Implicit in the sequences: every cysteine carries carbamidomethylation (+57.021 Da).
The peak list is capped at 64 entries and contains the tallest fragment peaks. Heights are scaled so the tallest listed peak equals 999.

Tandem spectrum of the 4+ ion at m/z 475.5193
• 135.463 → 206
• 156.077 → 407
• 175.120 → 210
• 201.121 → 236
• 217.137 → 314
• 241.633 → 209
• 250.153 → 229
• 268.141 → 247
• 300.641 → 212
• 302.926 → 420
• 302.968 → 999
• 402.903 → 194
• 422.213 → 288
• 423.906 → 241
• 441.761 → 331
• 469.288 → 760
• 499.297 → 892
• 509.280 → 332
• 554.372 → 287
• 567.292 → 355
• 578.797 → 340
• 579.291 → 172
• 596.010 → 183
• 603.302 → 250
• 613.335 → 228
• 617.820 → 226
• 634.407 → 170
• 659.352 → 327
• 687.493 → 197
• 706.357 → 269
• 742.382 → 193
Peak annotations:
175.12 → y1 +R
499.30 → y4 +PNL
250.15 → y4(2+)
613.34 → y5 +N
742.38 → y6 +E
509.28 → y8(2+) +FK
659.35 → y11(2+) +GKD
469.29 → b5
441.76 → b9(2+)
Sequence: LRAAGIGKDFKENPNLR
Reliability: 90%
Other candidates: none
PTMs: none; Monoisotopic mass: 1898.0486 Da; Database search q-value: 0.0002; Protein's organism: Homo sapiens; Residues the ladder does not order: L1-G5, G7-D9, F10-K11, P14-L16

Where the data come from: Sample from Homo sapiens. Digestion protease: trypsin. Fragment spectra were generated by HCD and measured on Q Exactive HF.